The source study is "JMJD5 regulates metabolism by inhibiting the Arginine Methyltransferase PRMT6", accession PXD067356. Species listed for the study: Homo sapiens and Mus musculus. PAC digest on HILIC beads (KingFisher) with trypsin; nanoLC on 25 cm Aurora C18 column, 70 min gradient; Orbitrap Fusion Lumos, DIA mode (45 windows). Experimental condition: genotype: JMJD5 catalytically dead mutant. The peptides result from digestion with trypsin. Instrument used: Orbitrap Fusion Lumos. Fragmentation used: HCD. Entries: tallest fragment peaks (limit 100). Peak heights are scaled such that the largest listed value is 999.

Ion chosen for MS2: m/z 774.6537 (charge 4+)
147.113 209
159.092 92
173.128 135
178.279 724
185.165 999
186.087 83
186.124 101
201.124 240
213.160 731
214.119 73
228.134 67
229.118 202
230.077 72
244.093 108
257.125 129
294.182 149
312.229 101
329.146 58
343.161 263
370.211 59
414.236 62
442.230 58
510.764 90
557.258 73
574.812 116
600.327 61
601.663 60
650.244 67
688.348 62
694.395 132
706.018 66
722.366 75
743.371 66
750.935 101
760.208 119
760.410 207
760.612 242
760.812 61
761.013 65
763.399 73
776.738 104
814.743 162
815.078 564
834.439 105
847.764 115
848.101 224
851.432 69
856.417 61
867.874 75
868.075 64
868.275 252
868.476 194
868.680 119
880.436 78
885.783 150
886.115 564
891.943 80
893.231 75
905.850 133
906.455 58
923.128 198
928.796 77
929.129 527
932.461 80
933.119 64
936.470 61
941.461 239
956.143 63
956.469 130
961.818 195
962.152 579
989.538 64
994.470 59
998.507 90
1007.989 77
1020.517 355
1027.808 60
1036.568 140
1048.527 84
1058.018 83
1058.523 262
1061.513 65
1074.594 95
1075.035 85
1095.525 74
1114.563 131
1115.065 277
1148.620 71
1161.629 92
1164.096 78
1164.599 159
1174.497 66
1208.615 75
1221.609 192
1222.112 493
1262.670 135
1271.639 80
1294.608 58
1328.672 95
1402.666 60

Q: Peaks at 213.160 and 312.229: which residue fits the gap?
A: That is a gap of 99.069, so it matches valine (V) (residue mass 99.068).

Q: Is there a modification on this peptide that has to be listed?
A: Nope.

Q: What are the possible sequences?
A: LVVENVDVLTQMRTSFDKPDQMAALFK - near certain

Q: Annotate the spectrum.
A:
y(1): 147.11
a(2): 185.17
b(2): 213.16
y(2): 294.18
b(3): 312.23
int. NVD: 329.15
int. VEN: 343.16
int. VVEN: 442.23
y(9)^2: 510.76
y(10)^2: 574.81
y(19)^3: 743.37
b(20)^3: 763.40
y(21)^3: 814.74
b(15)-H2O^2: 834.44
y(22)^3: 847.76
y(22)^3 M+1: 848.10
b(8): 868.48
y(23)^3: 885.78
y(24)^3: 928.80
y(25)^3: 961.82
y(25)^3 M+1: 962.15
y(9): 1020.52
y(18)^2: 1058.02
y(19)^2: 1114.56
y(19)^2 M+1: 1115.07
y(10): 1148.62
y(20)^2: 1164.10
y(20)^2 M+1: 1164.60
b(21)^2: 1208.62
y(21)^2: 1221.61
y(21)^2 M+1: 1222.11

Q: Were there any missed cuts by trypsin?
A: Yes, 1: after R13.

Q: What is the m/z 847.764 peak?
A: The signal at m/z 847.764 is annotated y(22)^3: the last 22 residues (VDVLTQMRTSFDKPDQMAALFK), charge 3+.

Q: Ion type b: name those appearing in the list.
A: b2, b3, b8, b20 and b21.